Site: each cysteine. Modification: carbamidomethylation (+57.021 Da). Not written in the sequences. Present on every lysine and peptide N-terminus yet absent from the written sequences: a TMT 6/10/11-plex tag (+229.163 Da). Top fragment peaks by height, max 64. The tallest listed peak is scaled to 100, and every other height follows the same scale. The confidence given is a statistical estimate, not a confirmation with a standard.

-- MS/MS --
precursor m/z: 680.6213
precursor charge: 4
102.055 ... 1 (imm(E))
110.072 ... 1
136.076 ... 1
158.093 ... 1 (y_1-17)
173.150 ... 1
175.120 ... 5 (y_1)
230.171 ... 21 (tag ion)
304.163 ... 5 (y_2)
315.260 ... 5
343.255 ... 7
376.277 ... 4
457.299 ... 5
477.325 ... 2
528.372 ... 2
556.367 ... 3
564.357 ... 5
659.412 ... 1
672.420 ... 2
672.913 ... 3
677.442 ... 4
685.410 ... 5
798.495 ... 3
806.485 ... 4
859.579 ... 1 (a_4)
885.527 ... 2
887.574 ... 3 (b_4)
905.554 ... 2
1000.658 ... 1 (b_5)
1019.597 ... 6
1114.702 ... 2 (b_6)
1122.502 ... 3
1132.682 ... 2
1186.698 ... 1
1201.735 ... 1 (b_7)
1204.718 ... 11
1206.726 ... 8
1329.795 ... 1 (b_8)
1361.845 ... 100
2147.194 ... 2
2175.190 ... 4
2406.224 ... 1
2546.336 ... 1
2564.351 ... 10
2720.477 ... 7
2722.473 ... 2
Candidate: AKTQINSQLRPMMSELEER
Confidence in the match: 90%
Modified residues: only the fixed ones | Molecular formula: C109[13C]8H201N31[15N]2O36S2 | Monoisotopic mass: 2718.4563 Da | Mass error: -0.1 ppm | Explained intensity: 16% | Bond coverage: 7 of 18 | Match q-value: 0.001 | From protein: Laminin subunit gamma-2 (LAMC2, Q13753) | Taxon: Homo sapiens

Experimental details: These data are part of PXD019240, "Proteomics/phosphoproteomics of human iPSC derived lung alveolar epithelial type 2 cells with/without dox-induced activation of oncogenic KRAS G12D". Sample organism: Homo sapiens. Sample conditions: strain: iPSC line with NKX2-1 GFP and SFTPC tdTomato reporters; material: iPSC-derived alveolar epithelial type 2 cells; genotype: doxycycline-inducible KRAS G12D in AAVS1; extract: whole proteome; tmt mix: doxycycline vs vehicle. The digesting enzyme was trypsin. Spectrometer: Q Exactive HF-X. These are deconvoluted peaks, so an ion of higher charge, the precursor included, can appear at its 1+ m/z.